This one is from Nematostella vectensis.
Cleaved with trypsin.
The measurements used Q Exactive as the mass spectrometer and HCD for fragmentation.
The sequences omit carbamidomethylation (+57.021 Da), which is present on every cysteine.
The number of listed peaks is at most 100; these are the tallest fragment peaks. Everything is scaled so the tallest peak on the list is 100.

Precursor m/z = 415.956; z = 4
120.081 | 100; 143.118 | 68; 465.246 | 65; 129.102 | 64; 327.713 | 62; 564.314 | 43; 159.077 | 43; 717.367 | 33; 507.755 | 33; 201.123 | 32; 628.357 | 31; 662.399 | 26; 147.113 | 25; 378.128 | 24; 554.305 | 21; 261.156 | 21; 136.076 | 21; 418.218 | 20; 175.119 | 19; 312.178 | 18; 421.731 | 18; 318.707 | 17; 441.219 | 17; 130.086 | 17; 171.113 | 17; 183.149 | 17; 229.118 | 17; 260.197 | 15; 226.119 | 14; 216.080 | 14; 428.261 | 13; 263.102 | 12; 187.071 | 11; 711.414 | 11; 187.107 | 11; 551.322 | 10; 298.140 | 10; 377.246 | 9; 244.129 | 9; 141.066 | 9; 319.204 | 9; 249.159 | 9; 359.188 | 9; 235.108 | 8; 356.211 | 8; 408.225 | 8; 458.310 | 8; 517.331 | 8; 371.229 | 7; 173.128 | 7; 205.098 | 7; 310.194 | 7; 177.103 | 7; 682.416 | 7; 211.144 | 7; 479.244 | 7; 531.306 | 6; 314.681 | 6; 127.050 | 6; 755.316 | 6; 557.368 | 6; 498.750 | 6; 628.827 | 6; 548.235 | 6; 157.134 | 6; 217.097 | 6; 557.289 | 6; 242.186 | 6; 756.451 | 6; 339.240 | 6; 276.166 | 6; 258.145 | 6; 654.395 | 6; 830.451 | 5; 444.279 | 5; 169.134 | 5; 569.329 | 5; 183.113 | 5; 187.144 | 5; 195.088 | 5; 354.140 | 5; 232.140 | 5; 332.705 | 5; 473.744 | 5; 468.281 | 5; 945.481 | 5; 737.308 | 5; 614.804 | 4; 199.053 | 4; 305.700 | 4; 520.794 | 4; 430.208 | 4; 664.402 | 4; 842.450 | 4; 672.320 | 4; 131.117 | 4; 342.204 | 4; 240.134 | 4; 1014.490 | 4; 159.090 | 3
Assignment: GLFDDVGDMGHKELK (firm)
Modified residues: none | Intensity explained: 33% | Bond coverage: 12 of 14 | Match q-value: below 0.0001 | Protein: Uncharacterized protein (NEMVEDRAFT_v1g242245, A7S1R9) | Residues: 211-225 | Precursor neutral mass: 1659.795 Da | Order taken from the database: G1-L2, K12-E13
Matched peaks:
- imm F, 120.081
- a2+, 143.118
- y1-H2O+, 129.102
- y9++, 507.755
- y1+, 147.113
- int. FDD, 378.128
- y7++, 421.731
- y1-NH3+, 130.086
- b2+, 171.113
- y2+, 260.197
- y6+, 711.414
- y6++, 356.211
- y4+, 517.331
- y3-H2O+, 371.229
- y8++, 479.244
- y9-H2O++, 498.750
- b5+, 548.235
- y10++, 557.289
- y2-H2O+, 242.186
- y5+, 654.395
- y11++, 614.804
- y7+, 842.450
- y12++, 672.320